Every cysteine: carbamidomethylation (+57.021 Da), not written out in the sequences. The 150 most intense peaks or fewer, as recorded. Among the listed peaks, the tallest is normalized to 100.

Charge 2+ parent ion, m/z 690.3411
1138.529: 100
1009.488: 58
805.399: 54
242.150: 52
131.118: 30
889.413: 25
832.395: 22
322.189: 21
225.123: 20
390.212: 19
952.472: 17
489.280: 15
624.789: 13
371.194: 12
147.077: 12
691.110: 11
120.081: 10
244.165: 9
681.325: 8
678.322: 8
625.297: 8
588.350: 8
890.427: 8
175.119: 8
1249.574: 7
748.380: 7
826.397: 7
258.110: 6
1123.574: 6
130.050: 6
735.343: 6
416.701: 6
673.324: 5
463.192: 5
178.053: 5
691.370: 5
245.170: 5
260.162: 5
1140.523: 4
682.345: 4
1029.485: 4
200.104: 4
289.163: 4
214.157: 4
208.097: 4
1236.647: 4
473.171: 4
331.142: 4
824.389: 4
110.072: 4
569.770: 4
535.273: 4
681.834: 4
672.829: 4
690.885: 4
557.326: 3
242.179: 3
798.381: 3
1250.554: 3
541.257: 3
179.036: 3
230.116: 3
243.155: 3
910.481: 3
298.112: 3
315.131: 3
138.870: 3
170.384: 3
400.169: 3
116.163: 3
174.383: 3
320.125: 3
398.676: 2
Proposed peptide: LQEGFGCVVTNR
Match probability: 0.99
Mods: only the fixed ones
Elemental formula: C58H94N18O19S
Precursor mass error: +1.0 ppm
Backbone bonds with an ion: 10 of 11
Protein: SERPINE1 mRNA-binding protein 1 (SERBP1, Q8NC51)
Protein positions: 5-16
Observed mass: 1378.668 Da
Residues the ladder does not order: L1-Q2
Fragment assignments:
* 120.081 = immonium F
* 175.119 = y(1)
* 214.157 = a(2)
* 225.123 = b(2)-NH3
* 230.116 = internal QE-CO
* 242.150 = b(2)
* 243.155 = b(2) iso1
* 258.110 = internal QE
* 289.163 = y(2)
* 315.131 = internal QEG
* 371.194 = b(3)
* 390.212 = y(3)
* 489.280 = y(4)
* 569.770 = y(10)++
* 588.350 = y(5)
* 624.789 = y(11)-H2O++
* 625.297 = y(11)-H2O++ iso1
* 748.380 = y(6)
* 805.399 = y(7)
* 952.472 = y(8)
* 1009.488 = y(9)
* 1138.529 = y(10)
* 1249.574 = y(11)-NH3

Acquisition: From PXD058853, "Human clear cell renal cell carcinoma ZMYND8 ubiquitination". organism=Homo sapiens. Sample conditions: strain: HEK293T; material: cell lysate immunoprecipitate; genotype: overexpression of tagged ZMYND8, ubiquitin and SPOP. Digestion protease: trypsin. Mass spectrometer: LTQ Orbitrap Elite. The peak lists were processed by MaxQuant, which moves fragments of known charge to their 1+ m/z.